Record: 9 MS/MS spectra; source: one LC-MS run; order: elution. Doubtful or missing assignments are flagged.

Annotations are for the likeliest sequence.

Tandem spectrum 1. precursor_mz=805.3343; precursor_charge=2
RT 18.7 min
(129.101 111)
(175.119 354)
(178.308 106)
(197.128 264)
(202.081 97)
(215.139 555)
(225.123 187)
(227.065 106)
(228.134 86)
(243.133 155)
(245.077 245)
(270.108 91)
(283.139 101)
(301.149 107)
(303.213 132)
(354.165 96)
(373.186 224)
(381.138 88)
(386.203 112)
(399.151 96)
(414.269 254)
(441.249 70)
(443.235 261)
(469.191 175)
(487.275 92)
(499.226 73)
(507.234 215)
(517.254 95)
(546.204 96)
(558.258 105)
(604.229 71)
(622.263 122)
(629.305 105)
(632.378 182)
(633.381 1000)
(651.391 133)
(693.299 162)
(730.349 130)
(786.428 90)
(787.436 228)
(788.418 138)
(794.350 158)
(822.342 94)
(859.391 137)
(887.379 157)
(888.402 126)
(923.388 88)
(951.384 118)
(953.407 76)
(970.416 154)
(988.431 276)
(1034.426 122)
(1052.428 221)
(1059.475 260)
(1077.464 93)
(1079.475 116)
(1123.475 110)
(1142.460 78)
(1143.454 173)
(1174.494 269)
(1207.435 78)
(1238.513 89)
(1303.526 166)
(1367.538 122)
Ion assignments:
- y1+, 175.119
- y4+, 507.234
- y5+, 622.263
- y6+, 693.299
- y7+, 794.350
- y8+, 923.388
- y9+, 1052.428
- y10+, 1123.475
- y11+, 1238.513
- y12+, 1367.538
- b2+, 243.133
- b11+, 1174.494
- y4-CH4SO+, 443.235
- y6-CH4SO+, 629.305
- y7-CH4SO+, 730.349
- y8-CH4SO+, 859.391
- y9-CH4SO+, 988.431
- y9-H2O+, 1034.426
- y10-CH4SO+, 1059.475
- b2-H2O+, 225.123
- b3-H2O+, 354.165
- b4-H2O+, 469.191
- b9-H2O+, 970.416
- a2+, 215.139
Best hit: ELEDAT(+27.99)ETADAM(+15.99)NR [toss-up]; else ELEDATET(+27.99)ADAM(+15.99)NR [long shot]
The fragments leave the site open.
Protein: Myosin-9 (Myh9, Q8VDD5) | Residues: 1899-1912 | Measured neutral mass: 1608.654 Da

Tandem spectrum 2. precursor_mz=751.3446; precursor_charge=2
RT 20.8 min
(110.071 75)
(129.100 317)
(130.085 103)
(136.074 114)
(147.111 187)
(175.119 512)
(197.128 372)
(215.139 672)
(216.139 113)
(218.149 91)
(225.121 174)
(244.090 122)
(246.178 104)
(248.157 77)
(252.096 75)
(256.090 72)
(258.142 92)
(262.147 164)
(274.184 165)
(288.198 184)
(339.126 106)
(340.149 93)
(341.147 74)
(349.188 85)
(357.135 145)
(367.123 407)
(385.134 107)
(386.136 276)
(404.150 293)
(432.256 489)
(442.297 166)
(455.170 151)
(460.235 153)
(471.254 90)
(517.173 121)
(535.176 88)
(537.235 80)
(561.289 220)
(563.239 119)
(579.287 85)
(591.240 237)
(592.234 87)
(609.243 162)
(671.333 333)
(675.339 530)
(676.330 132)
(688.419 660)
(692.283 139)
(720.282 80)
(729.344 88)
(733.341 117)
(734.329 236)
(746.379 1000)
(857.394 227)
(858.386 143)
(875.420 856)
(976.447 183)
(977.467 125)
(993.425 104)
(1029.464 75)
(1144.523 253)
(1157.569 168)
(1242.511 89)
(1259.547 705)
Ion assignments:
- y1+, 175.119
- y2+, 262.147
- y4+, 432.256
- y6+, 675.339
- y7+, 746.379
- y8+, 875.420
- y11+, 1144.523
- y12+, 1259.547
- y7-NH3+, 729.344
- y8-NH3+, 858.386
- y12-NH3+, 1242.511
- b2-H2O+, 225.121
- b3-H2O+, 340.149
- b4-H2O+, 455.170
- b6-H2O+, 609.243
- a2+, 215.139
- NE internal, 244.090
- DDAT(-18.01) internal, 385.134
- a2+ isotope, 216.139
Best hit: ELDDAT(-18.01)EANEGLSR [toss-up]; else ELDD(-18.01)ATEANEGLSR [toss-up]
The fragments leave the site open.
Protein: Myosin-10 (Myh10, Q61879) | Residues: 1906-1919 | Measured neutral mass: 1500.675 Da

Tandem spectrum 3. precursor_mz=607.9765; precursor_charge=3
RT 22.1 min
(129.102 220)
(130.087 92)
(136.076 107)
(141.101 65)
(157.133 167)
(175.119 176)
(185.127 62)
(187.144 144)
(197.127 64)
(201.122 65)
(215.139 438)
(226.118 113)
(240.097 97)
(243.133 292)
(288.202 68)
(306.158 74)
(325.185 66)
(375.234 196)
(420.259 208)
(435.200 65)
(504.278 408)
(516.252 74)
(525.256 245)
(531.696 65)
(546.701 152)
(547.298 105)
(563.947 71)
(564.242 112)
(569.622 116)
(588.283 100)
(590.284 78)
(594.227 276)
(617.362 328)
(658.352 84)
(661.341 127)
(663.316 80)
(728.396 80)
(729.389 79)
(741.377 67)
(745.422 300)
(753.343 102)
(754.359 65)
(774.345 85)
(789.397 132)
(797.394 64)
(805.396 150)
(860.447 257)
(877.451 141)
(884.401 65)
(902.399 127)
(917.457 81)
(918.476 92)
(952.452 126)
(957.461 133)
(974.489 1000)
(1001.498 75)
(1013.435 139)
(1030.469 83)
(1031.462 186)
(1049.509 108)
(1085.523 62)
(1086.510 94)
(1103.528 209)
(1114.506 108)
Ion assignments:
- y8+, 952.452
- y9+, 1049.509
- y9++, 525.256
- y1-H2O+, 129.102
- y1-NH3+, 130.087
- y2-NH3+, 201.122
- y9-H2O++, 516.252
- a2+, 141.101
- Y immonium, 136.076
Best hit: APQVYTIPPPKEQMAK plus an aluminium ion in place of three protons (+23.958 Da), site not determined [toss-up]
Measured neutral mass: 1820.908 Da

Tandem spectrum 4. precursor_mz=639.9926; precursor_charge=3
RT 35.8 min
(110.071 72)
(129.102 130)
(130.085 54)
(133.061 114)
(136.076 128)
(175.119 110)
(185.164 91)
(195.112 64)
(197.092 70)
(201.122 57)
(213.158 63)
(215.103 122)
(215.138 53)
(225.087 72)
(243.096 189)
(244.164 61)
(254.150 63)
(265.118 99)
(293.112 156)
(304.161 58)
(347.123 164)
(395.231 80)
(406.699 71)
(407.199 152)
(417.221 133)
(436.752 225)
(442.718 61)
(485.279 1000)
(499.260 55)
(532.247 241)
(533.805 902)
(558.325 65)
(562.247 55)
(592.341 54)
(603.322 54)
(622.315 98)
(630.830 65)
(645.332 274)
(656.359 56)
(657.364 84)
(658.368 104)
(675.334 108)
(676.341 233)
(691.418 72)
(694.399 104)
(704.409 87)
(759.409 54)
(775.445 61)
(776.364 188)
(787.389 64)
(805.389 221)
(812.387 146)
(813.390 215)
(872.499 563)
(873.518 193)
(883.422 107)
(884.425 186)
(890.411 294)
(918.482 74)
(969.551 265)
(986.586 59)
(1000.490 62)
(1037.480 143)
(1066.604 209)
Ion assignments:
- y6+, 676.341
- y7+, 805.389
- y8+, 918.482
- b2++, 129.102
- b9+, 1000.490
- y1-NH3+, 130.085
- y2-NH3+, 201.122
- y7-H2O+, 787.389
Best hit: KKVDDDLGT(+27.99)IESLEEAK [long shot]
Measured neutral mass: 1916.956 Da

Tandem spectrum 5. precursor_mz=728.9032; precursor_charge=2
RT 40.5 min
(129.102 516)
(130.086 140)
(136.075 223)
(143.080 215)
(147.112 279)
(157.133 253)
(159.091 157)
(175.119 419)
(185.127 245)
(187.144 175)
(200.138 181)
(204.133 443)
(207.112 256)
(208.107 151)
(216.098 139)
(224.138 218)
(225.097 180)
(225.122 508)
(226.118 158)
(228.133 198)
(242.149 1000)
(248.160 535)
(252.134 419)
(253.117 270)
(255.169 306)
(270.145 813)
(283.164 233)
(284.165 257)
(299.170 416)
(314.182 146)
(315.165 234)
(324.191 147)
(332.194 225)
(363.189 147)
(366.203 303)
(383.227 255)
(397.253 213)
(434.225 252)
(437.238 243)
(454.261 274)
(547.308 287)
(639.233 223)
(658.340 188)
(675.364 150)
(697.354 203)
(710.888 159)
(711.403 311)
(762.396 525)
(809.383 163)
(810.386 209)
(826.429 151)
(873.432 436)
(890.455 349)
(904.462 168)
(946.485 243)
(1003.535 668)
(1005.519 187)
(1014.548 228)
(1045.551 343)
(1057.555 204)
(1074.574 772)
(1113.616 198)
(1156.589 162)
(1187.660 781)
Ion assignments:
- y1+, 147.112
- y2+, 248.160
- y3+, 363.189
- y4+, 434.225
- y5+, 547.308
- y6+, 675.364
- y7+, 762.396
- y8+, 890.455
- y9+, 1003.535
- y10+, 1074.574
- y11+, 1187.660
- b2+, 270.145
- b3+, 383.227
- b4+, 454.261
- y1-H2O+, 129.102
- y1-NH3+, 130.086
- y6-NH3+, 658.340
- y8-NH3+, 873.432
- y10-NH3+, 1057.555
- b2-H2O+, 252.134
- b2-NH3+, 253.117
- b3-NH3+, 366.203
- b4-NH3+, 437.238
- a1+, 143.080
- a2+, 242.149
- LA-CO internal, 157.133
- LA internal, 185.127
- QS internal, 216.098
Best hit: (+42.01)-QVLALQSQLADTK [long shot]
Measured neutral mass: 1455.792 Da

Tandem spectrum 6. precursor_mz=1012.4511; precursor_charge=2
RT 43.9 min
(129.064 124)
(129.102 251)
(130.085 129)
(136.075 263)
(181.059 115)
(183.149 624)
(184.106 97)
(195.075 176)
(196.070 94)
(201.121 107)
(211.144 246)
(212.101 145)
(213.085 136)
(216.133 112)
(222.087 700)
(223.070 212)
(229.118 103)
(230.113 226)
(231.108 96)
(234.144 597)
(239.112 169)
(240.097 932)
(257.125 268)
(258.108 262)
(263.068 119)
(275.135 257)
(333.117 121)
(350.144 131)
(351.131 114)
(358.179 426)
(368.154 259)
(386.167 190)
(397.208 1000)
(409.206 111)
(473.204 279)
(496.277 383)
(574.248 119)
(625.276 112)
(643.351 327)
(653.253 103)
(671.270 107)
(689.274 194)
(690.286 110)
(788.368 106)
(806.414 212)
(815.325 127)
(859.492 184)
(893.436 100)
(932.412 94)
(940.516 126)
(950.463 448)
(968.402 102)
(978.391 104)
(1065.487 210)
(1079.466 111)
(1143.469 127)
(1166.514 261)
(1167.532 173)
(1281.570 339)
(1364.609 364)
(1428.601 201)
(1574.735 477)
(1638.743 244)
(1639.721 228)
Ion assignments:
- y2+, 234.144
- y3+, 397.208
- y4+, 496.277
- y5+, 643.351
- y6+, 806.414
- y7+, 893.436
- y8+, 950.463
- y9+, 1065.487
- y11+, 1281.570
- y12+, 1428.601
- y14+, 1638.743
- b2+, 258.108
- b3+, 386.167
- y1-H2O+, 129.102
- y1-NH3+, 130.085
- y2-H2O+, 216.133
- y12-CH4SO+, 1364.609
- y14-CH4SO+, 1574.735
- b2-H2O+, 240.097
- b3-H2O+, 368.154
- a1+, 129.064
- a2+, 230.113
- a3+, 358.179
- PI-CO internal, 183.149
- PI internal, 211.144
- M(+15.99)D internal, 263.068
- PIM(+15.99)D internal, 473.204
- Y immonium, 136.075
Best hit: (+42.01)-NTQPIM(+15.99)DTDGSYFVYSK [very likely]
Formula: C89H130N20O32S | Matched intensity: 62% | Measured neutral mass: 2022.888 Da | Residues the ladder does not order: N1-T2, P4-I5, D7-T8, S16-K17

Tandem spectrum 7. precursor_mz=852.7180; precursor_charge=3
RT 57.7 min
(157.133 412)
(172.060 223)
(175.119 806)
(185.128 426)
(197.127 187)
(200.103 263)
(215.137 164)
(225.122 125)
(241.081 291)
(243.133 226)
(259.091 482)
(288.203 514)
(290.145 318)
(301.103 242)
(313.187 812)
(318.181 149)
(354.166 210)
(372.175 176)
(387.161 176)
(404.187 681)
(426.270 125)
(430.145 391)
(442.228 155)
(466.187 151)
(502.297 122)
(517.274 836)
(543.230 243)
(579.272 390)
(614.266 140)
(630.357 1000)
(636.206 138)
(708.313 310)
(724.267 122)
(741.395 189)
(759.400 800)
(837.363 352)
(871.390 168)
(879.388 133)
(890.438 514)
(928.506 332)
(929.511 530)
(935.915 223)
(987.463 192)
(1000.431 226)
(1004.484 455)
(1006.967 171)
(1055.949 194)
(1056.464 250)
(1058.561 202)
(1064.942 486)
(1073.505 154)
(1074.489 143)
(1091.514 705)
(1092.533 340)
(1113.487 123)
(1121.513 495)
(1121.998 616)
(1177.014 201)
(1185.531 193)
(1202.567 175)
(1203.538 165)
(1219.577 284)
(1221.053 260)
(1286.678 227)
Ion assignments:
- y1+, 175.119
- y2+, 290.145
- y3+, 404.187
- y4+, 517.274
- y5+, 630.357
- y6+, 759.400
- y7+, 890.438
- y8+, 1004.484
- y9+, 1091.514
- y10+, 1219.577
- b2+, 185.128
- b3+, 313.187
- b4+, 426.270
- b5+, 579.272
- b6+, 708.313
- b7+, 837.363
- y3-NH3+, 387.161
- y6-H2O+, 741.395
- y8-NH3+, 987.463
- y9-H2O+, 1073.505
- y9-NH3+, 1074.489
- a2+, 157.133
- AQ internal, 200.103
- EL-CO internal, 215.137
- EL-H2O internal, 225.122
- EE-H2O internal, 241.081
- EL internal, 243.133
- EE internal, 259.091
- EEL-H2O internal, 354.166
- EEL internal, 372.175
- AQLE(+23.96) internal, 466.187
Best hit: IAQLEEELEEEQSNMELLNDR with an aluminium ion in place of three protons (+23.958 Da); the site is not settled [very likely]
Protein: Myosin-10 (Myh10, Q61879) | Residues: 1738-1758 | Measured neutral mass: 2555.132 Da

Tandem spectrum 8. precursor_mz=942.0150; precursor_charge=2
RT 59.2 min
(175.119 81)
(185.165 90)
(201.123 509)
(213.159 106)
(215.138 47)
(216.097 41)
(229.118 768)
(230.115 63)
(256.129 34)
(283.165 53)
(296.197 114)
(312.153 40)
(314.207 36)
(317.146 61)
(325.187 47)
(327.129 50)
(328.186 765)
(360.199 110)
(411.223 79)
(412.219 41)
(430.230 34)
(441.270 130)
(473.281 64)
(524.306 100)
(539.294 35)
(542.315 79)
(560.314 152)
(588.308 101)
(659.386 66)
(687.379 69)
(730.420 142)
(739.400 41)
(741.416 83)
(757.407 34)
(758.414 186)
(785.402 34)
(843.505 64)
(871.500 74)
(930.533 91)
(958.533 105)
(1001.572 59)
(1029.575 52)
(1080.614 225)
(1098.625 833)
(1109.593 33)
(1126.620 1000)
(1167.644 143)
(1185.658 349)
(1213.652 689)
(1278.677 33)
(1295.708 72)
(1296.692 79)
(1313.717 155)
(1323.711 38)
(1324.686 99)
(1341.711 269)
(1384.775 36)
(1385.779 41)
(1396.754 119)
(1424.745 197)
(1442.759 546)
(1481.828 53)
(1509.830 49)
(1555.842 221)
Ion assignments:
- y1+, 175.119
- y3+, 360.199
- y4+, 473.281
- y5+, 560.314
- y6+, 659.386
- y7+, 730.420
- y8+, 843.505
- y9+, 958.533
- y10+, 1029.575
- y11+, 1126.620
- y12+, 1213.652
- y13+, 1341.711
- y14+, 1442.759
- y15+, 1555.842
- b2+, 229.118
- b3+, 328.186
- b4+, 441.270
- b5+, 542.315
- b7+, 757.407
- b13+, 1323.711
- y11-NH3+, 1109.593
- y13-NH3+, 1324.686
- y14-H2O+, 1424.745
- b5-H2O+, 524.306
- b7-H2O+, 739.400
- a2+, 201.123
- IV-CO internal, 185.165
- IV internal, 213.159
- LT internal, 215.138
- QS internal, 216.097
- TQ internal, 230.115
- SPA internal, 256.129
- VLT-H2O internal, 296.197
- VLT internal, 314.207
- TQS internal, 317.146
- LTQS internal, 430.230
Best hit: DIVLTQSPAS(+27.99)LAVSLGQR [toss-up]; else DIVLTQSPASLAVS(+27.99)LGQR [toss-up]
The fragments leave the site open.
Measured neutral mass: 1882.015 Da

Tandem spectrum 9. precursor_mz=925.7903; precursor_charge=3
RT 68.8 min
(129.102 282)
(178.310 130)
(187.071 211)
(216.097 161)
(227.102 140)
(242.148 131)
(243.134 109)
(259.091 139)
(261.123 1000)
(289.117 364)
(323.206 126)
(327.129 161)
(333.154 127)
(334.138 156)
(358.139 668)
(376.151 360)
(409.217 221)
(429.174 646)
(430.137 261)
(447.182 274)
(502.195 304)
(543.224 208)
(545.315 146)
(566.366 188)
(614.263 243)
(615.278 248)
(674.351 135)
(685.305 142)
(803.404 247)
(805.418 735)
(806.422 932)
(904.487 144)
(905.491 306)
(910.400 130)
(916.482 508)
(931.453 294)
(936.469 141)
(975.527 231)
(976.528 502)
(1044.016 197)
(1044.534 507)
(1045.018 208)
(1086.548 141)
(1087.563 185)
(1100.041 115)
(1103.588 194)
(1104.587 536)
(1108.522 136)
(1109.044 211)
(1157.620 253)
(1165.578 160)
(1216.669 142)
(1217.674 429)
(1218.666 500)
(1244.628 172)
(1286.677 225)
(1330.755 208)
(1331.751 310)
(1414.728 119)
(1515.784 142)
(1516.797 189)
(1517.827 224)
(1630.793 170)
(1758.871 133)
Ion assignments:
- y4+, 545.315
- y5+, 674.351
- y6+, 803.404
- y7+, 931.453
- y8+, 1044.534
- y9+, 1157.620
- y10+, 1286.677
- y11+, 1414.728
- y12+, 1515.784
- y13+, 1630.793
- y14+, 1758.871
- y15++, 936.469
- y17++, 1044.016
- y18++, 1108.522
- b2+, 289.117
- b3+, 376.151
- b4+, 447.182
- y1-H2O+, 129.102
- y18-NH3++, 1100.041
- b3-H2O+, 358.139
- b4-H2O+, 429.174
- a2+, 261.123
- y12+ isotope, 1516.797
Best hit: (+26.02)-DFSALESQLQDTQELLQEENRQK [very likely]
Matched intensity: 39% | Protein: Myosin-9 (Myh9, Q8VDD5) | Residues: 1302-1324 | Measured neutral mass: 2774.349 Da | Residues the ladder does not order: D1-F2, S7-Q8, N20-K23

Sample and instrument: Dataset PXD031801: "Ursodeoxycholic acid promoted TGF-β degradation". The sample material stems from Mus musculus. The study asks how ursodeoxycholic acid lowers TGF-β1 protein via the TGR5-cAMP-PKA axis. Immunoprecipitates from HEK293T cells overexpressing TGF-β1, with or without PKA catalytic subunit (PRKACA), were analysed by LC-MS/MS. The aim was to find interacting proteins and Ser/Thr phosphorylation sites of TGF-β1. The peptides result from digestion with trypsin. The spectra come from Orbitrap Fusion Lumos, and fragmentation was by HCD.